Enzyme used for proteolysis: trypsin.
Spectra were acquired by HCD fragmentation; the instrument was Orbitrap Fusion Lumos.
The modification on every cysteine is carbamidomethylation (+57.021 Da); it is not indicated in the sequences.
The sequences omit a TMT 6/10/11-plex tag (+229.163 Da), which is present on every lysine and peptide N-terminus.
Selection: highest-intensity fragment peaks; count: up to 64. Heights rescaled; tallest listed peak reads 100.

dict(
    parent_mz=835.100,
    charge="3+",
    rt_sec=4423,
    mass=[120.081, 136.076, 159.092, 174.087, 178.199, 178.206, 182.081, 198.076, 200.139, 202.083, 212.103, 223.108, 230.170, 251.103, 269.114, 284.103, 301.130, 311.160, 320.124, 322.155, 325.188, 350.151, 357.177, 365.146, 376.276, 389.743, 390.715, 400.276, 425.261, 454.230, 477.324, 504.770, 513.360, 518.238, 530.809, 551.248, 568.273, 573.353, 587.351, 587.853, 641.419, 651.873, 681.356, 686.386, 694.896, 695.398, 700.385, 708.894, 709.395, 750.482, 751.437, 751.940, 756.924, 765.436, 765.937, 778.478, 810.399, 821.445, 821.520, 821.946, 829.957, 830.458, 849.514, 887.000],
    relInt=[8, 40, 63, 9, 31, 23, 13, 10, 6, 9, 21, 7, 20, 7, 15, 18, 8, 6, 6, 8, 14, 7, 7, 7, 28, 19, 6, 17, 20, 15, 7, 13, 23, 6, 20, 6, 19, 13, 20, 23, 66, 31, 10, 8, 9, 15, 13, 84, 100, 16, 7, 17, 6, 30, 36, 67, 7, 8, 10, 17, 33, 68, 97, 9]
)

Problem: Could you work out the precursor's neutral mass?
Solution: 2502.278 Da, calculated as (m/z − 1.00728) × 3.

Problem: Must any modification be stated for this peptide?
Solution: No modification to report.

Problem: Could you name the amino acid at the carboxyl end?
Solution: Tyrosine, Y.

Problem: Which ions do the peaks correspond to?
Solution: 136.076 = Imm-Y, 159.092 = Imm-W, 174.087 = int NS-CO, 182.081 = y1, 202.083 = int NS, 212.103 = int PN, 230.170 = cleaved tag, 251.103 = y2-H2O, 269.114 = y2, 301.130 = int WN, 322.155 = int YW-CO, 325.188 = int PNL, 350.151 = int YW, 357.177 = int NLE, 365.146 = y3-H2O, 389.743 = b5^2+, 400.276 = b2, 425.261 = b6^2+, 454.230 = int PNLE, 513.360 = b3, 530.809 = b8^2+, 568.273 = int PNLEN, 587.351 = b9^2+, 587.853 = b9^2+ iso1, 641.419 = b4, 651.873 = b10^2+, 681.356 = int PNLENI, 700.385 = b11-NH3^2+, 708.894 = b11^2+, 709.395 = b11^2+ iso1, 750.482 = a5, 756.924 = b12-NH3^2+, 765.436 = b12^2+, 765.937 = b12^2+ iso1, 778.478 = b5, 821.445 = b13-NH3^2+, 821.520 = a6, 829.957 = b13^2+, 849.514 = b6

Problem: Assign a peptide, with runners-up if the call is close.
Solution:
- GIIQHAPNLENIELYWNSY | 99%

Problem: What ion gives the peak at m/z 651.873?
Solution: The identity of the m/z 651.873 peak is b10^2+: the first 10 residues (GIIQHAPNLE), charge 2+.

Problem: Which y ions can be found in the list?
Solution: y1 and y2.

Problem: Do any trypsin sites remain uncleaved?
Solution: Zero missed sites.

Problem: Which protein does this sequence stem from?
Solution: Protein NDRG2 (Ndrg2, Q9QYG0), residues 219 to 237.